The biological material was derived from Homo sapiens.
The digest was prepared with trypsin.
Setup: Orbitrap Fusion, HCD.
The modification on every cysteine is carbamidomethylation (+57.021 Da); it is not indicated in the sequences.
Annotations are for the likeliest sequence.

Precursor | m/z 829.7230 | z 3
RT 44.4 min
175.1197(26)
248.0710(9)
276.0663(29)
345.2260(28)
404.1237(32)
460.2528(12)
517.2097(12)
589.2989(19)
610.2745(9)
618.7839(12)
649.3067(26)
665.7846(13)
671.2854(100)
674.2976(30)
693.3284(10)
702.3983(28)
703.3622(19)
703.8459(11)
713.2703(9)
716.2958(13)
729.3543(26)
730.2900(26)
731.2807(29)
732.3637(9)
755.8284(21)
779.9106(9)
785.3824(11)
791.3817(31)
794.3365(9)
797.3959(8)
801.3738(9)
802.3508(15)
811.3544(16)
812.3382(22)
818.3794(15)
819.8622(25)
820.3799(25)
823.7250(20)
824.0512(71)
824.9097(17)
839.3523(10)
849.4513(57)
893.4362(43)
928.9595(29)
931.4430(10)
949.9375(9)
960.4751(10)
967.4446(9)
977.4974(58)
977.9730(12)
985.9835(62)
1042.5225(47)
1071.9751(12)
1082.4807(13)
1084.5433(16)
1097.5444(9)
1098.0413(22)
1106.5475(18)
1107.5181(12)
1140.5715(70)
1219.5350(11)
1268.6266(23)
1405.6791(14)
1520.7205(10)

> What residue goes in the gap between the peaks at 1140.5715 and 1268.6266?
A gap of 128.0551 fits glutamine (Q), residue mass 128.0586.

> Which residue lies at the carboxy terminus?
Residue: arginine (R).

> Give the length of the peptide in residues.
20 residues.

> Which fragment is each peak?
  175.1197 y1
  248.0710 a2
  276.0663 b2
  345.2260 y3
  404.1237 b3
  460.2528 y4
  517.2097 b4
  589.2989 y5
  610.2745 b10++
  665.7846 b11-NH3++
  674.2976 b11++
  755.8284 b12++
  791.3817 y19+++
  811.3544 b13-NH3++
  819.8622 b13++
  823.7250 prec-H2O+++
  824.0512 prec-NH3+++
  824.9097 y13++
  839.3523 b7
  849.4513 y7
  893.4362 y14++
  928.9595 y15++
  949.9375 b15++
  960.4751 y8-NH3
  967.4446 b8
  977.4974 y8
  985.9835 y16++
  1042.5225 y17++
  1071.9751 b17++
  1082.4807 b9
  1097.5444 y18-H2O++
  1098.0413 y18-NH3++
  1106.5475 y18++
  1140.5715 y9
  1219.5350 b10
  1268.6266 y10
  1405.6791 y11
  1520.7205 y12

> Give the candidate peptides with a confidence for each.
1. DCQLNAHKDHQYQFLEDAVR (near certain, 99%)